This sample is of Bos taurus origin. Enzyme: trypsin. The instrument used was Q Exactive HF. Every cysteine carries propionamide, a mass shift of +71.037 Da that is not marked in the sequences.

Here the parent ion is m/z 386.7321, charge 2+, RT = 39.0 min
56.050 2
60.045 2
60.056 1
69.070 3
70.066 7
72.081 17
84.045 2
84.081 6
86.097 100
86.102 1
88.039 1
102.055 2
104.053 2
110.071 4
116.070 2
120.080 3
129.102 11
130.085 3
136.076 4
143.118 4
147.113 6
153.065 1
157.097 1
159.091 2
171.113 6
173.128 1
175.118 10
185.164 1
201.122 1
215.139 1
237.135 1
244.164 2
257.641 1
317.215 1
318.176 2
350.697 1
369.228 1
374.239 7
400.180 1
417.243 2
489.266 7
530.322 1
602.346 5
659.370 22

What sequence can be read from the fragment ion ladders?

The precursor at m/z 386.7321, charge 2+, has a neutral mass of 771.450 Da.

The y series goes from the C-terminus, and its starting value is water plus a proton (19.018):
y1 147.113: +128.095 = K
y3 317.215: +170.102 = a gap that may be A + V, or G + L/I (this step gives no order)
y4 374.239: +57.024 = G
y5 489.266: +115.027 = D
y6 602.346: +113.080 = L/I
y7 659.370: +57.024 = G
Remaining mass between the last y ion and MH+: 113.09 = L/I

Partial sequence: LGLDG<170.102>K. I and L are not distinguished.

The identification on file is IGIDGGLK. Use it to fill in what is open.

GL accounts for the 170.102 gap (calc. 170.106).
Whole peptide: calculated 771.449 Da, measured 771.450.

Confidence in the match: secure
Ion assignments: imm(K-NH3) at 84.081, imm(L/I) at 86.097, imm(D) at 88.039, y1-H2O at 129.102, y1-NH3 at 130.085, a2 at 143.118, y1 at 147.113, b2 at 171.113, y3 at 317.215, y4 at 374.239, y5 at 489.266, y6 at 602.346, y7 at 659.370